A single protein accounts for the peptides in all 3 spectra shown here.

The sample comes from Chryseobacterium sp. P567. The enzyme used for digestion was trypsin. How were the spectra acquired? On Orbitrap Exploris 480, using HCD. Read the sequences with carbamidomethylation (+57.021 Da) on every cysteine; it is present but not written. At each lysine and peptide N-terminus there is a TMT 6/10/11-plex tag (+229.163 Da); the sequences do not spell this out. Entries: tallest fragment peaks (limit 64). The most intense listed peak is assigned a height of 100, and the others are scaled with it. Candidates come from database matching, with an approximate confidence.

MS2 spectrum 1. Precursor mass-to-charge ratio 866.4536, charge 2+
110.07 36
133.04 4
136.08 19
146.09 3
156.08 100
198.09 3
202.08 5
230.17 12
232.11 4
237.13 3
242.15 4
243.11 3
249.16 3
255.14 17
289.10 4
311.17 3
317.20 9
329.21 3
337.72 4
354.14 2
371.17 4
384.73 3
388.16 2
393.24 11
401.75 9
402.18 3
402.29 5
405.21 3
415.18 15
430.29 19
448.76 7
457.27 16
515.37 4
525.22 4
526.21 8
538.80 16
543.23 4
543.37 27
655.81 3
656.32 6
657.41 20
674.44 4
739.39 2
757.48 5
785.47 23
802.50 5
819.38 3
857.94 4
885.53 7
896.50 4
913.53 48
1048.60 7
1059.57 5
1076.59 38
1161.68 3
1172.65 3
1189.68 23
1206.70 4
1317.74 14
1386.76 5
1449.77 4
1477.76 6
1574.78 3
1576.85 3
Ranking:
1. SLINQQYLQCVH (confidence 0.99)
Fragment assignments: y1 156.08, y2 255.14, y3 415.18, y4 543.23, y5 656.32, y6 819.38, b1 317.20, b2 430.29, b3 543.37, b4 657.41, b5 785.47, b6 913.53, b7 1076.59, b8 1189.68, b9 1317.74, b10 1477.76, y2-H2O 237.13, y4-H2O 525.22, y4-NH3 526.21, b6-NH3 896.50, b7-NH3 1059.57, b8-NH3 1172.65, a2 402.29, a3 515.37, a5 757.48, a6 885.53, a7 1048.60, a8 1161.68, a10 1449.77, precursor-NH3++ 857.94, LQ internal 242.15, NQ internal 243.11, QC internal 289.10, NQQ internal 371.17, QCV internal 388.16, LQC internal 402.18, QYL internal 405.21, immonium H 110.07, immonium C(cam) 133.04, immonium Y 136.08, intact tag 230.17

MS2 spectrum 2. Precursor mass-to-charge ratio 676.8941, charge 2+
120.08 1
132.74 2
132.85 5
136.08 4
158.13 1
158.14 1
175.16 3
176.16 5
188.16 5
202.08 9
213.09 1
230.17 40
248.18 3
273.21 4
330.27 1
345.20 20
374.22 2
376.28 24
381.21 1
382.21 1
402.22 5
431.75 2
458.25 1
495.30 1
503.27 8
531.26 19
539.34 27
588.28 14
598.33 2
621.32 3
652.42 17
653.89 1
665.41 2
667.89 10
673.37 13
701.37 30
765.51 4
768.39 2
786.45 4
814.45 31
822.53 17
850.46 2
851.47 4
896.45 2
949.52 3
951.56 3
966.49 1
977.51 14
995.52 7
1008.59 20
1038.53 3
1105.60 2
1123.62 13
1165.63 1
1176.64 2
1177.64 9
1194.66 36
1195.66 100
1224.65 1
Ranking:
1. N[+0.9840]GEGLLYK (confidence 0.99)
Fragment assignments: y1 376.28, y2 539.34, y3 652.42, y4 765.51, y5 822.53, y6 951.56, y7 1008.59, b1 345.20, b2 402.22, b3 531.26, b4 588.28, b5 701.37, b6 814.45, b7 977.51, a2 374.22, a3 503.27, a5 673.37, a6 786.45, a7 949.52, precursor-H2O++ 667.89, immonium Y 136.08, intact tag 230.17

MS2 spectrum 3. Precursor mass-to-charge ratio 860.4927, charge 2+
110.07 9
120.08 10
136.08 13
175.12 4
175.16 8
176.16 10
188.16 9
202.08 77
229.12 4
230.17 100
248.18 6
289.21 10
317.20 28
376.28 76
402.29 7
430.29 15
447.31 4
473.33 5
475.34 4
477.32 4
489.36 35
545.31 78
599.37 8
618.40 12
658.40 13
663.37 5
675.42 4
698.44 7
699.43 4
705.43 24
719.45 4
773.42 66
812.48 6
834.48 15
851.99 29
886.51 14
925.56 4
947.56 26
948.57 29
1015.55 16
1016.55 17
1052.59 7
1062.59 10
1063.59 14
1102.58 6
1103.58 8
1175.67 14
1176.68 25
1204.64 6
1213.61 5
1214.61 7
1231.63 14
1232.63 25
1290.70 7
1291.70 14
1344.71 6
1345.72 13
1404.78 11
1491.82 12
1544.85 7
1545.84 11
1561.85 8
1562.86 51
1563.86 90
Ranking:
1. SLDLDLESEIK (confidence 0.99)
Fragment assignments: y1 376.28, y2 489.36, y3 618.40, y4 705.43, y5 834.48, y6 947.56, y7 1062.59, y8 1175.67, y9 1290.70, b1 317.20, b2 430.29, b3 545.31, b4 658.40, b5 773.42, b6 886.51, b7 1015.55, b8 1102.58, b9 1231.63, b10 1344.71, b9-H2O 1213.61, a1 289.21, a2 402.29, precursor-NH3++ 851.99, LD internal 229.12, intact tag 230.17, y6 M+1 948.57, b7 M+1 1016.55, b8 M+1 1103.58, b9-H2O M+1 1214.61

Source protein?
DinB family protein (EU348_14585, A0A411DPV2, Chryseobacterium indologenes).

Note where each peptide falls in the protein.
SLDLDLESEIK (72-82), SLINQQYLQCVH (121-132), NGEGLLYK (139-146).

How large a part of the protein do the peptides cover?
31 out of 187 residues (17%).